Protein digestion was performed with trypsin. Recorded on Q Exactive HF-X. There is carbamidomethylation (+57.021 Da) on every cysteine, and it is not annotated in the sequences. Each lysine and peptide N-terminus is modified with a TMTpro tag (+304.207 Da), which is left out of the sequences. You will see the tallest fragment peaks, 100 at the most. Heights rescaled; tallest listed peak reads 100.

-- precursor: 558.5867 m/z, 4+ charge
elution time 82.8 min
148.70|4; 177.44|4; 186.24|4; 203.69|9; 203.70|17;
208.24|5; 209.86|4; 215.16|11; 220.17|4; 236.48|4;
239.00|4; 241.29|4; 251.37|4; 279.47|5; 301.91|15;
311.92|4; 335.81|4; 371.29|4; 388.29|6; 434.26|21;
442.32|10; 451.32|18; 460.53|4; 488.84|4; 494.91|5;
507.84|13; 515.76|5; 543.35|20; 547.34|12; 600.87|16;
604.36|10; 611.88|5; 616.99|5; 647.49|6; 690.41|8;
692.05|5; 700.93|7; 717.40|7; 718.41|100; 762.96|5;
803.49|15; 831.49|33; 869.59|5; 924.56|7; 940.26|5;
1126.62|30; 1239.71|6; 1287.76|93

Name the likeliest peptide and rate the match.
#1 EIGNIISDAMKK (firm)

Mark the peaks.
y1	451.32
y2²⁺	442.32
y3²⁺	507.84
y4²⁺	543.35
y5²⁺	600.87
y6	1287.76
y7²⁺	700.93
b1	434.26
b2	547.34
b3	604.36
b4	718.41
b5	831.49
a4	690.41
a5	803.49

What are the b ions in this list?
b1, b2, b3, b4 and b5.

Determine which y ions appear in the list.
y1, y2, y3, y4, y5, y6 and y7.

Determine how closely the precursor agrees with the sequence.
The mass error is 0.0 ppm, as the calculated m/z is 558.5867.

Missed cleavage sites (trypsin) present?
Missed sites: 1, after K11.